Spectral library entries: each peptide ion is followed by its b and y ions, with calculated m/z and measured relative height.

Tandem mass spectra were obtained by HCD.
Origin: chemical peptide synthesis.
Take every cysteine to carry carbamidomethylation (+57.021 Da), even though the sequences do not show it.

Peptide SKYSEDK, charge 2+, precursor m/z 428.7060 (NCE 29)
1. 147.113 ... 0.242 "y1"
2. 216.134 ... 0.231 "b2"
3. 262.140 ... 0.317 "y2"
4. 379.198 ... 0.086 "b3"
5. 385.190 ... 0.109 "y6 2+"
6. 391.182 ... 0.075 "y3"
7. 478.214 ... 0.310 "y4"
8. 641.278 ... 1.000 "y5"
9. 710.299 ... 0.027 "b6"
10. 769.373 ... 0.013 "y6"

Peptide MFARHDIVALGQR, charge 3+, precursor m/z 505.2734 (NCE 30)
1. 175.119 ... 0.116 "y1"
2. 279.116 ... 0.062 "b2"
3. 360.199 ... 0.441 "y3"
4. 379.674 ... 0.909 "b6 2+"
5. 436.216 ... 0.390 "b7 2+"
6. 473.283 ... 0.435 "y4"
7. 485.750 ... 0.165 "b8 2+"
8. 521.269 ... 0.128 "b9 2+"
9. 544.320 ... 1.000 "y5"
10. 618.352 ... 0.324 "y11 2+"
11. 643.389 ... 0.556 "y6"
12. 691.886 ... 0.420 "y12 2+"
13. 756.473 ... 0.078 "y7"
14. 871.424 ... 0.139 "b7"
15. 1041.530 ... 0.026 "b9"

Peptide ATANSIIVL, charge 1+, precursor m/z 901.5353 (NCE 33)
1. 173.092 ... 0.610 "b2"
2. 231.170 ... 0.226 "y2"
3. 358.172 ... 0.658 "b4"
4. 445.204 ... 1.000 "b5"
5. 558.288 ... 0.925 "b6"
6. 671.372 ... 0.327 "b7"

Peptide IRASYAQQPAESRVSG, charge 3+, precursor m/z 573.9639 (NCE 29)
1. 163.071 ... 0.035 "y2"
2. 262.140 ... 0.004 "y3"
3. 270.192 ... 0.014 "b2"
4. 296.166 ... 0.011 "b5 2+"
5. 331.685 ... 0.111 "b6 2+"
6. 353.180 ... 0.005 "y7 2+"
7. 395.714 ... 0.161 "b7 2+"
8. 401.706 ... 0.413 "y8 2+"
9. 418.241 ... 0.013 "y4"
10. 428.262 ... 0.033 "b4"
11. 459.743 ... 0.085 "b8 2+"
12. 505.273 ... 0.120 "y5"
13. 508.270 ... 0.014 "b9 2+"
14. 565.283 ... 0.005 "y11 2+"
15. 591.325 ... 0.236 "b5"
16. 634.315 ... 0.137 "y6"
17. 662.362 ... 0.389 "b6"
18. 705.353 ... 0.151 "y7"
19. 729.876 ... 0.023 "b13 2+"
20. 790.421 ... 0.329 "b7"
21. 802.405 ... 1.000 "y8"
22. 918.479 ... 0.201 "b8"
23. 930.464 ... 0.053 "y9"

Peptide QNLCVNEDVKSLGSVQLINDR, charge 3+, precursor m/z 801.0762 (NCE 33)
1. 175.119 ... 0.448 "y1"
2. 243.109 ... 0.465 "b2"
3. 290.146 ... 0.074 "y2"
4. 356.193 ... 0.357 "b3"
5. 404.189 ... 0.328 "y3"
6. 516.224 ... 0.048 "b4"
7. 517.273 ... 0.417 "y4"
8. 615.292 ... 0.024 "b5"
9. 630.357 ... 0.418 "y5"
10. 665.378 ... 0.235 "y12 2+"
11. 714.912 ... 0.153 "y13 2+"
12. 729.335 ... 0.022 "b6"
13. 758.416 ... 0.590 "y6"
14. 772.426 ... 0.431 "y14 2+"
15. 836.947 ... 0.038 "y15 2+"
16. 857.484 ... 0.200 "y7"
17. 893.968 ... 0.270 "y16 2+"
18. 943.503 ... 0.180 "y17 2+"
19. 944.516 ... 0.354 "y8"
20. 973.404 ... 0.027 "b8"
21. 1001.537 ... 1.000 "y9"
22. 1023.518 ... 0.229 "y18 2+"
23. 1072.473 ... 0.038 "b9"
24. 1080.060 ... 0.125 "y19 2+"
25. 1114.621 ... 0.283 "y10"
26. 1137.081 ... 0.038 "y20 2+"
27. 1201.654 ... 0.707 "y11"
28. 1329.749 ... 0.221 "y12"
29. 1428.817 ... 0.053 "y13"
30. 1543.844 ... 0.038 "y14"

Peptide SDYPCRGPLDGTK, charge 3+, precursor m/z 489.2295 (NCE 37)
1. 147.113 ... 0.777 "y1"
2. 203.066 ... 0.293 "b2"
3. 248.160 ... 0.131 "y2"
4. 305.182 ... 0.509 "y3"
5. 420.209 ... 0.144 "y4"
6. 422.238 ... 0.041 "y8 2+"
7. 502.253 ... 0.167 "y9 2+"
8. 550.779 ... 1.000 "y10 2+"
9. 630.346 ... 0.070 "y6"
10. 632.311 ... 0.271 "y11 2+"
11. 687.367 ... 0.101 "y7"
12. 843.468 ... 0.036 "y8"
13. 1003.499 ... 0.085 "y9"
14. 1100.552 ... 0.071 "y10"

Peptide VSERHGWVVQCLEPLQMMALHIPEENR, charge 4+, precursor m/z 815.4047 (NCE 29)
1. 175.119 ... 0.119 "y1"
2. 187.108 ... 0.023 "b2"
3. 274.127 ... 0.059 "y4 2+"
4. 289.162 ... 0.079 "y2"
5. 418.204 ... 0.050 "y3"
6. 426.709 ... 0.385 "b7 2+"
7. 447.725 ... 0.071 "y7 2+"
8. 472.251 ... 0.052 "b4"
9. 476.243 ... 0.703 "b8 2+"
10. 525.778 ... 0.304 "b9 2+"
11. 539.786 ... 0.023 "y9 2+"
12. 547.247 ... 0.024 "y4"
13. 560.285 ... 0.055 "y14 3+"
14. 589.807 ... 0.366 "b10 2+"
15. 605.306 ... 0.054 "y10 2+"
16. 609.310 ... 0.056 "b5"
17. 644.300 ... 1.000 "y5"
18. 666.332 ... 0.077 "b6"
19. 669.822 ... 0.272 "b11 2+"
20. 670.826 ... 0.121 "y11 2+"
21. 694.337 ... 0.034 "y17 3+"
22. 726.364 ... 0.218 "b12 2+"
23. 734.855 ... 0.072 "y12 2+"
24. 757.384 ... 0.262 "y6"
25. 790.886 ... 0.457 "b13 2+"
26. 791.397 ... 0.417 "y13 2+"
27. 834.745 ... 0.029 "b21 3+"
28. 839.924 ... 0.780 "y14 2+"
29. 852.411 ... 0.188 "b7"
30. 894.443 ... 0.259 "y7"
31. 895.954 ... 0.147 "b15 2+"
32. 904.445 ... 0.242 "y15 2+"
33. 951.480 ... 0.281 "b8"
34. 959.983 ... 0.050 "b16 2+"
35. 960.987 ... 0.193 "y16 2+"
36. 1007.527 ... 0.100 "y8"
37. 1025.504 ... 0.077 "b17 2+"
38. 1041.002 ... 0.205 "y17 2+"
39. 1050.548 ... 0.223 "b9"
40. 1078.564 ... 0.096 "y9"
41. 1105.032 ... 0.104 "y18 2+"
42. 1154.566 ... 0.050 "y19 2+"
43. 1178.607 ... 0.098 "b10"
44. 1209.604 ... 0.065 "y10"
45. 1340.645 ... 0.050 "y11"
46. 1581.788 ... 0.035 "y13"
47. 1678.840 ... 0.032 "y14"

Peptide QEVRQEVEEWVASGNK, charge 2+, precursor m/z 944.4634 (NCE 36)
1. 147.113 ... 0.291 "y1"
2. 258.108 ... 0.134 "b2"
3. 261.156 ... 0.373 "y2"
4. 318.177 ... 0.486 "y3"
5. 357.177 ... 0.055 "b3"
6. 405.209 ... 0.839 "y4"
7. 476.246 ... 0.677 "y5"
8. 499.749 ... 0.046 "b8 2+"
9. 513.278 ... 0.147 "b4"
10. 564.270 ... 0.118 "b9 2+"
11. 575.315 ... 0.194 "y6"
12. 624.299 ... 0.040 "y11 2+"
13. 657.310 ... 0.066 "b10 2+"
14. 742.362 ... 0.093 "b12 2+"
15. 761.394 ... 0.133 "y7"
16. 770.379 ... 0.249 "b6"
17. 815.913 ... 0.050 "y14 2+"
18. 869.448 ... 0.138 "b7"
19. 890.437 ... 0.039 "y8"
20. 998.490 ... 0.335 "b8"
21. 1019.479 ... 0.036 "y9"
22. 1127.533 ... 1.000 "b9"
23. 1313.612 ... 0.236 "b10"
24. 1412.680 ... 0.062 "b11"
25. 1483.718 ... 0.054 "b12"

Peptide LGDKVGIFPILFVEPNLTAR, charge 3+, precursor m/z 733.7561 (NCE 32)
1. 171.113 ... 0.019 "b2"
2. 175.119 ... 0.039 "y1"
3. 246.156 ... 0.030 "y2"
4. 286.140 ... 0.013 "b3"
5. 287.669 ... 0.005 "y5 2+"
6. 336.195 ... 0.150 "y6 2+"
7. 342.208 ... 0.002 "b7 2+"
8. 347.204 ... 0.071 "y3"
9. 400.717 ... 0.003 "y7 2+"
10. 414.235 ... 0.027 "b4"
11. 415.742 ... 0.042 "b8 2+"
12. 460.288 ... 0.031 "y4"
13. 464.269 ... 0.277 "b9 2+"
14. 513.303 ... 0.046 "b5"
15. 520.811 ... 0.145 "b10 2+"
16. 523.785 ... 0.014 "y9 2+"
17. 570.325 ... 0.055 "b6"
18. 574.331 ... 0.042 "y5"
19. 577.353 ... 0.103 "b11 2+"
20. 650.887 ... 0.022 "b12 2+"
21. 671.383 ... 1.000 "y6"
22. 683.409 ... 0.134 "b7"
23. 685.396 ... 0.018 "y12 2+"
24. 758.930 ... 0.005 "y13 2+"
25. 800.426 ... 0.538 "y7"
26. 813.469 ... 0.010 "b15 2+"
27. 830.477 ... 0.393 "b8"
28. 899.495 ... 0.438 "y8"
29. 927.530 ... 0.027 "b9"
30. 977.556 ... 0.006 "b18 2+"
31. 1040.614 ... 0.260 "b10"
32. 1046.563 ... 0.382 "y9"
33. 1153.698 ... 0.120 "b11"
34. 1159.647 ... 0.160 "y10"
35. 1272.731 ... 0.021 "y11"
36. 1300.766 ... 0.026 "b12"
37. 1369.784 ... 0.006 "y12"
38. 1399.835 ... 0.003 "b13"

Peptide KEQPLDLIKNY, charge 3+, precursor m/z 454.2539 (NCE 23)
1. 182.081 ... 0.199 "y1"
2. 242.132 ... 0.049 "b4 2+"
3. 258.145 ... 0.019 "b2"
4. 269.155 ... 0.082 "y4 2+"
5. 296.124 ... 0.104 "y2"
6. 298.674 ... 0.126 "b5 2+"
7. 325.697 ... 0.211 "y5 2+"
8. 356.187 ... 0.123 "b6 2+"
9. 383.211 ... 0.029 "y6 2+"
10. 386.203 ... 0.707 "b3"
11. 412.729 ... 0.028 "b7 2+"
12. 424.219 ... 0.542 "y3"
13. 483.256 ... 1.000 "b4"
14. 488.279 ... 0.091 "y8 2+"
15. 533.319 ... 0.016 "b9 2+"
16. 537.303 ... 0.673 "y4"
17. 590.340 ... 0.189 "b10 2+"
18. 596.340 ... 0.180 "b5"
19. 650.387 ... 0.314 "y5"
20. 711.367 ... 0.798 "b6"
21. 765.414 ... 1.000 "y6"
22. 824.451 ... 0.215 "b7"
23. 878.498 ... 0.014 "y7"
24. 937.535 ... 0.051 "b8"
25. 1065.630 ... 0.013 "b9"